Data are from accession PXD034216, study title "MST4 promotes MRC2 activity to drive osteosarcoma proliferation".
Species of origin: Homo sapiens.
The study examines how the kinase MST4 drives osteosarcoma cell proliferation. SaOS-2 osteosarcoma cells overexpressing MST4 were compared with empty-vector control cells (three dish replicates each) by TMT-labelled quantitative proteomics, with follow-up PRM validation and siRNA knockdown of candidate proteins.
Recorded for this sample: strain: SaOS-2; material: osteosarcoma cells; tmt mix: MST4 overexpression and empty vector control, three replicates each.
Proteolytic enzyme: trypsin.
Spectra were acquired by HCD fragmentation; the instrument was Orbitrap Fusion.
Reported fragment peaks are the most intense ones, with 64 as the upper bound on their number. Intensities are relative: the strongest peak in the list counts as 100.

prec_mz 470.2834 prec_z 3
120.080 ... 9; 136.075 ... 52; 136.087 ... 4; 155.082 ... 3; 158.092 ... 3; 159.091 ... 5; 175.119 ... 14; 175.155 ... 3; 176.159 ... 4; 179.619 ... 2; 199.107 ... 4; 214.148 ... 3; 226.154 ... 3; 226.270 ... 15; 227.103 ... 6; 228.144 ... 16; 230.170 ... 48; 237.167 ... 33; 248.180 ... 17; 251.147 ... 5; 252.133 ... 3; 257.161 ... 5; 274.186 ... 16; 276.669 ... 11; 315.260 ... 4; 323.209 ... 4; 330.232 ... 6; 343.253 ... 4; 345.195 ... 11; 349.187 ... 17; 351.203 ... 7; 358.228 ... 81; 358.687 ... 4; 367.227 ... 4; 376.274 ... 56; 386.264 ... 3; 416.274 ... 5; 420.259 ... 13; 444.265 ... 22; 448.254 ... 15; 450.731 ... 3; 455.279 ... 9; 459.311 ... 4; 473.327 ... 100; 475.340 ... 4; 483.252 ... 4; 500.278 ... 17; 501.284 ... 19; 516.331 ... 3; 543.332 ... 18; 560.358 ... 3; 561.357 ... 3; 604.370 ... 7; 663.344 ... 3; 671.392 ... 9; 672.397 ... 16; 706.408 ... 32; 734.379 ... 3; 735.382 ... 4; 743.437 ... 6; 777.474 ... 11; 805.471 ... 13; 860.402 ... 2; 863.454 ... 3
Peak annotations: y1 +K[+229.1629] = 376.274, y2 +P = 473.327, y2^2+ = 237.167, y3 +M = 604.370, b1 +[+229.1629]-Q = 358.228, b2 +P = 455.279, b5 +PPG = 706.408, b6 +V = 805.471, y5-17 = 743.437, a1 = 330.232, internal PG = 155.082, internal PPG = 252.133, internal PPPG = 349.187, internal PPGV = 351.203, internal PPPGV = 448.254, tag ion = 230.170
Proposed peptide: [+229.1629]-QPPPGVMPK[+229.1629] (prob. 0.99)
Mods: a TMT 6/10/11-plex tag on the N-terminus and a TMT 6/10/11-plex tag on K9
Molecular formula: C59[13C]8H111N13[15N]2O15S
Mass error: -2.1 ppm
Explained intensity: 52%
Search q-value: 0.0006
Source protein: CCR4-NOT transcription complex subunit 1 (CNOT1, A5YKK6)
Protein's organism: Homo sapiens
Residues whose order the peaks leave open: P3-G5